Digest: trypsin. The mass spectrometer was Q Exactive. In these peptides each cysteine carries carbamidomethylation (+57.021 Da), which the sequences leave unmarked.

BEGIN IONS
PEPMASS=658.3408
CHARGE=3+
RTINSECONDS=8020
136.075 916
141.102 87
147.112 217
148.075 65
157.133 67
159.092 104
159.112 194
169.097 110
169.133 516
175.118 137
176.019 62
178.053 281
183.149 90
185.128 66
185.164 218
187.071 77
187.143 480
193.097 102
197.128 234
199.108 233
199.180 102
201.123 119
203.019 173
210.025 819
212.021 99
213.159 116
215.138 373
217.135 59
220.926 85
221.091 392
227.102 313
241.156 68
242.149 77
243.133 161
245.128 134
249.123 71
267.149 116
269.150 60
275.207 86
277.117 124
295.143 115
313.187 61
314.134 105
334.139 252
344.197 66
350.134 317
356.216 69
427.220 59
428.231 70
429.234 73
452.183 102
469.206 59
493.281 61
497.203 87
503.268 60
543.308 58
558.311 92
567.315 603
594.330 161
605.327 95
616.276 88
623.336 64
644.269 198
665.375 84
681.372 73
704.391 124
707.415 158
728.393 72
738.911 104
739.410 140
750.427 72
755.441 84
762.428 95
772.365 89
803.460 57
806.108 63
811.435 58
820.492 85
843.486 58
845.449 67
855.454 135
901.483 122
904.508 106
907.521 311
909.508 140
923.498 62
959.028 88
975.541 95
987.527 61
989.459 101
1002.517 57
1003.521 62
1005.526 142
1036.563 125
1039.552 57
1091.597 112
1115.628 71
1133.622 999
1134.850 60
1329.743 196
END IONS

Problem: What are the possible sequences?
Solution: YGEFFPVPESILTSMKK (confidence 99%)

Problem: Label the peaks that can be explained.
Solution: 136.08 -> immonium Y, 147.11 -> y1, 193.10 -> a2, 221.09 -> b2, 275.21 -> y2, 314.13 -> internal-PES, 334.14 -> internal-GEF, 344.20 -> internal-FPV, 350.13 -> b3, 427.22 -> internal-PESI, 469.21 -> a4, 493.28 -> y4, 497.20 -> b4, 558.31 -> y10-H2O++, 567.32 -> y10++, 594.33 -> y5, 616.28 -> a5, 623.34 -> internal-PVPESI, 644.27 -> b5, 665.38 -> y12++, 707.42 -> y6, 738.91 -> y13++, 739.41 -> y13++ M+1, 803.46 -> y7-NH3, 820.49 -> y7, 907.52 -> y8, 1036.56 -> y9, 1133.62 -> y10, 1329.74 -> y12

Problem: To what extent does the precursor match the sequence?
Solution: The deviation from the calculated m/z of 658.3411 is -0.5 ppm.

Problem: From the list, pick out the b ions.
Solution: b2, b3, b4 and b5.

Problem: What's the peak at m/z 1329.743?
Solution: The identity of the m/z 1329.743 peak is y12: the last 12 residues (PVPESILTSMKK), charge 1+.